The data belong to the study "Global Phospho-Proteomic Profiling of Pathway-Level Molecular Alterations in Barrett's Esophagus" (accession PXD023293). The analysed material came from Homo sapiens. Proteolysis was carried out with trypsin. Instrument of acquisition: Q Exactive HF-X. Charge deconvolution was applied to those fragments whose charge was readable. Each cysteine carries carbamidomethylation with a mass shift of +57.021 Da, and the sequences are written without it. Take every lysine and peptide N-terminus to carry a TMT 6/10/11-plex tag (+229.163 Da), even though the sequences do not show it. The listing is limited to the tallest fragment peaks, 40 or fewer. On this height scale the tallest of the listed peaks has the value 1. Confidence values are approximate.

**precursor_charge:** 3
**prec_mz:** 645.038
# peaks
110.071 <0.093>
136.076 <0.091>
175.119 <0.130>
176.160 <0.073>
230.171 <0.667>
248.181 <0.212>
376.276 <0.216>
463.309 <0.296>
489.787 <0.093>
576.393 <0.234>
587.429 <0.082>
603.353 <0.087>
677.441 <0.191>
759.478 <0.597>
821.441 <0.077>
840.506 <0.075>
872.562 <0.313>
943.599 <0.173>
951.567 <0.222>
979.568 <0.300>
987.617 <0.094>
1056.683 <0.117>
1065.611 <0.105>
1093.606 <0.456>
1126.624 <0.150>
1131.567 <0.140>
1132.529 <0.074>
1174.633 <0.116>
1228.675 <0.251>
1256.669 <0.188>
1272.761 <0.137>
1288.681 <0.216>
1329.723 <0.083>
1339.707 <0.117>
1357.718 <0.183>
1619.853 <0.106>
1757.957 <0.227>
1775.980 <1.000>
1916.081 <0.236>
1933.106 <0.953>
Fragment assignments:
imm(Y)	136.076
intact tag	230.171
y1	376.276
y2	463.309
y3	576.393
y4	677.441
b3	759.478
y5	840.506
a5	951.567
b5	979.568
a6	1065.611
b6	1093.606
y8	1174.633
a7	1228.675
b7	1256.669
a8	1329.723
b8-H2O	1339.707
b8	1357.718
prec	1933.106
Call: GKDGYNYTLSK
Reliability: 99%
Other contenders: none
Chemical formula: C79[13C]12H144N17[15N]3O25; Explained intensity: 58%; From protein: Protein S100-A11 (S100A11, P31949); Location: 26-36; Species: Homo sapiens; Observed mass: 1932.092 Da; Residues whose order the peaks leave open: G1-D3, G4-Y5